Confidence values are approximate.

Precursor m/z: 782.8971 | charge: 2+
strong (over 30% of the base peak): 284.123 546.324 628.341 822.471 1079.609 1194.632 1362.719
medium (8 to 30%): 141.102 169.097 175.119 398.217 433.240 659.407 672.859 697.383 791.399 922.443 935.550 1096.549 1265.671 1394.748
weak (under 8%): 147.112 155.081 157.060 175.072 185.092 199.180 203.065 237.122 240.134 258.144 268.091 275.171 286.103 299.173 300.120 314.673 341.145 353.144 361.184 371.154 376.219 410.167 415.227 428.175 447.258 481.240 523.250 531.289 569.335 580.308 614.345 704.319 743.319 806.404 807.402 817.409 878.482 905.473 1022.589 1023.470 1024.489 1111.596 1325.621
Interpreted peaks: 147.112 = y1 +K, 275.171 = y2 +Q, 376.219 = y3 +T, 433.240 = y4 +G, 546.324 = y5 +L, 659.407 = y6 +I, 822.471 = y7 +Y, 935.550 = y8 +L, 1022.589 = y9 +S, 1079.609 = y10 +G, 1194.632 = y11 +D, 1265.671 = y12 +A, 1362.719 = y13 +P, 203.065 = b2 +SD, 300.120 = b3 +P, 371.154 = b4 +A, 743.319 = b8, 258.144 = y2-NH3, 415.227 = y4-H2O, 672.859 = y13-H2O++, 353.144 = b4-H2O, 175.072 = a2, 141.102 = internal-PA-CO, 169.097 = internal-PA, 284.123 = internal-DPA, 341.145 = internal-PADG, 428.175 = internal-PADGS, 447.258 = internal-YILG
Best match: SDPADGSLYILGTQK
How sure: 99%
Chemical formula: C68H109N17O25
Theoretical neutral mass: 1563.7781 Da
Error: +1.0 ppm
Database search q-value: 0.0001
Protein's organism: Homo sapiens
Specificity: one end was not made by the enzyme
Residues whose order the peaks leave open: S1-D2

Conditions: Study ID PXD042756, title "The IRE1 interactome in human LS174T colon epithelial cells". Sample source (organism): Homo sapiens. Sample conditions: strain: LS174T; material: colon epithelial cell line. For digestion, trypsin was used. Acquired on Q Exactive. Peaks come from MaxQuant's processed lists, in which most multiply charged fragments are given as 1+.